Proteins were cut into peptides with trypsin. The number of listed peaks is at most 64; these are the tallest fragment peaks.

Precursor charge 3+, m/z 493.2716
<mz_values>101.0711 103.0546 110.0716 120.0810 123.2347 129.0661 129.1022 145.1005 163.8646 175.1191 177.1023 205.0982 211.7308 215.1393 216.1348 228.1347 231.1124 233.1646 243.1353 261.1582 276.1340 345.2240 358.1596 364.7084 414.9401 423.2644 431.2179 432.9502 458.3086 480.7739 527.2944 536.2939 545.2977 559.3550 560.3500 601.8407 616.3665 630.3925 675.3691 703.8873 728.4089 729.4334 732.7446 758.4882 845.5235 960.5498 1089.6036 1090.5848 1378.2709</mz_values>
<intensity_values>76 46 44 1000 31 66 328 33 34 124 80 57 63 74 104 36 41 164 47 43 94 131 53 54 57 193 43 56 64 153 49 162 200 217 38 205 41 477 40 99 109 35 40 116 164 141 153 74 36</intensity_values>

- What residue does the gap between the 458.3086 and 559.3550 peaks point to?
  Gap of 101.0464 observed, consistent with residue mass 101.0477 for threonine (T).

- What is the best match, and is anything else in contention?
    AGFIEDSKATLGLR (0.99)

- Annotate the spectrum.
  a2 at 101.0711; imm. F at 120.0810; b2 at 129.0661; y1 at 175.1191; internal GF-CO at 177.1023; internal GF at 205.0982; internal TL at 215.1393; internal SK at 216.1348; internal FI-CO at 233.1646; internal IE at 243.1353; internal FI at 261.1582; b3 at 276.1340; y3 at 345.2240; internal IED at 358.1596; y8(2+) at 423.2644; y4 at 458.3086; y9(2+) at 480.7739; y10-H2O(2+) at 536.2939; y10(2+) at 545.2977; y5 at 559.3550; y11(2+) at 601.8407; y6 at 630.3925; y12(2+) at 675.3691; y13(2+) at 703.8873; y7 at 758.4882; y8 at 845.5235; y9 at 960.5498

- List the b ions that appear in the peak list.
  b2 and b3.

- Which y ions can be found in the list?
  y1, y3, y4, y5, y6, y7, y8, y9, y10, y11, y12 and y13.

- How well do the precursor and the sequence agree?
  That is an error of -0.5 ppm, since the calculated m/z is 493.2718.